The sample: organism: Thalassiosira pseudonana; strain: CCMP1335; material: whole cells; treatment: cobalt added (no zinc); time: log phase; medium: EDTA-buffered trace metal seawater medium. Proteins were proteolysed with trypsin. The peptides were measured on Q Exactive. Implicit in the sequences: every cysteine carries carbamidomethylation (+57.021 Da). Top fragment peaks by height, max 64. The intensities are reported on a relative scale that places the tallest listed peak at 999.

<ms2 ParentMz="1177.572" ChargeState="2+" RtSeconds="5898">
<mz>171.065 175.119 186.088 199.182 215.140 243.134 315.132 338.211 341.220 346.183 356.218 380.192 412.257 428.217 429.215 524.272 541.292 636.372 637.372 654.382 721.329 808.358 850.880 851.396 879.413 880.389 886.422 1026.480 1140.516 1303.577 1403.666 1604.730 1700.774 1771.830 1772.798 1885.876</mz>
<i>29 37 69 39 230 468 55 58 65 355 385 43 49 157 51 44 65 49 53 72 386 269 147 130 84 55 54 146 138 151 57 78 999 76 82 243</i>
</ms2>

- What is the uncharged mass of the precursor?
  The expression (m/z − 1.00728) × 2 evaluates to 2353.129 Da.

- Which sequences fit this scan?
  {"EILINAPGGSVYNFASPYDNGR": "99%"}

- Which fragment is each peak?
  175.119 is y1, 346.183 is y3, 721.329 is y6, 808.358 is y7, 879.413 is y8, 1026.480 is y9, 1140.516 is y10, 1303.577 is y11, 1700.774 is y16, 850.880 is y16++, 1771.830 is y17, 886.422 is y17++, 1885.876 is y18, 243.134 is b2, 356.218 is b3, 654.382 is b6, 338.211 is b3-H2O, 636.372 is b6-H2O, 215.140 is a2, 186.088 is internal NA, 341.220 is internal LIN, 412.257 is internal LINA

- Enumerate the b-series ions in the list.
  b2, b3 and b6.

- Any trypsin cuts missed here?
  No site was missed.